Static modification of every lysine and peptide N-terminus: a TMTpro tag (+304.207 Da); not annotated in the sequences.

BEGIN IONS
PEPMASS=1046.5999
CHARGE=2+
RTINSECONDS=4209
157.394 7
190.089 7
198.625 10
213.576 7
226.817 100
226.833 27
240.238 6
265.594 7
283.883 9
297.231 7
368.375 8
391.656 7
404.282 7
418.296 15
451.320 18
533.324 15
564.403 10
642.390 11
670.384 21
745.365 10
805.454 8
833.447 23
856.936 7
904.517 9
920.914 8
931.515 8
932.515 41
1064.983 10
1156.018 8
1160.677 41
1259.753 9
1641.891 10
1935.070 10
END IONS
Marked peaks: 451.32 is y1 +K | 564.40 is y2 +I | 1160.68 is y8 | 1259.75 is y9 +V | 404.28 is b1 +V | 533.32 is b2 +E | 670.38 is b3 +H | 833.45 is b4 +Y | 932.52 is b5 +V | 1641.89 is b12 | 642.39 is a3 | 805.45 is a4 | 904.52 is a5
Possible identities:
  VEHYVPAVEEAIK (confidence 99%)
Elemental formula: C84[13C]14H156N18[15N]4O27; Calculated monoisotopic mass: 2091.1861 Da; Precursor mass error: -0.4 ppm; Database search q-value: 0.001; Organism: Bdellovibrio bacteriovorus; Measured neutral mass: 2091.185 Da; Residues whose order the peaks leave open: P6-A11

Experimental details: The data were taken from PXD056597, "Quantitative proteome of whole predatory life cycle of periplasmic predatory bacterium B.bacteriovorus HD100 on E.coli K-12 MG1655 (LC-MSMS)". The analysed material came from Bdellovibrio bacteriovorus HD100. Experimental condition: strain: HD100 and K-12 MG1655; material: cell pellet; genotype: wild type; medium: Ca/HEPES buffer. Digestion protease: trypsin. Recorded on Orbitrap Fusion Lumos.